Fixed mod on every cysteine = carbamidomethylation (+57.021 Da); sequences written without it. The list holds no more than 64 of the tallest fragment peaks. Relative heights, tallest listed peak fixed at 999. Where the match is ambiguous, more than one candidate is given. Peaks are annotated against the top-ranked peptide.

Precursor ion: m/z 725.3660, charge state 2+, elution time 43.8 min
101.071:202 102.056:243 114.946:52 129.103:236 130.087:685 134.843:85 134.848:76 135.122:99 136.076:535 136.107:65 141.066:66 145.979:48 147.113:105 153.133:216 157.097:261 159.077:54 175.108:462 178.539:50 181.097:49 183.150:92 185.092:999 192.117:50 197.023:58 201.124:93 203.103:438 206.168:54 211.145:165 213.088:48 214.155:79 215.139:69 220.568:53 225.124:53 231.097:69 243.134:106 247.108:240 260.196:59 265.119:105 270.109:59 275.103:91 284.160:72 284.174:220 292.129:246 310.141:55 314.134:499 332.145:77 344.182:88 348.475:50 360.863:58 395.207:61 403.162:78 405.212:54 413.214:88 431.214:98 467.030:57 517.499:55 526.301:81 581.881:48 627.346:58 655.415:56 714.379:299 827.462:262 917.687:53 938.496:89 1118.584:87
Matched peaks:
* 101.071 = immonium Q
* 102.056 = immonium E
* 135.122 = y1-H2O+
* 136.076 = immonium Y
* 136.107 = y1-NH3+
* 153.133 = y1+
* 175.108 = a2+
* 185.092 = b2-H2O+
* 201.124 = int(LS)
* 203.103 = b2+
* 213.088 = int(TE-H2O)
* 215.139 = int(TL)
* 225.124 = int(LE-H2O)
* 231.097 = int(TE)
* 243.134 = int(LE)
* 284.174 = y2+
* 292.129 = int(YQ)
* 314.134 = b3-H2O+
* 332.145 = b3+
* 344.182 = int(TLE)
* 395.207 = y3-H2O+
* 405.212 = int(YQL)
* 413.214 = y3+
* 431.214 = int(STLE)
* 526.301 = y4+
* 627.346 = y5+
* 714.379 = y6+
* 827.462 = y7+
* 938.496 = y8-NH3+
* 1118.584 = y9+
Possible sequences:
* TTEYQLSTLEMK(+6) 0.99
PTMs: a heavy SILAC label on K12
Formula: C56[13C]6H102N14O23S
Calculated mass: 1448.7164 Da
Explained intensity: 63%
Bond coverage: 9 of 11
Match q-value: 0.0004
Species: Mus musculus
Neutral mass: 1448.717 Da

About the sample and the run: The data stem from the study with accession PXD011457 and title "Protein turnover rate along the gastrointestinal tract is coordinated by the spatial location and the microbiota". Sample species: Mus musculus. The sample: treatment: germ-free. Digestion protease: trypsin. The experiment used HCD for fragmentation.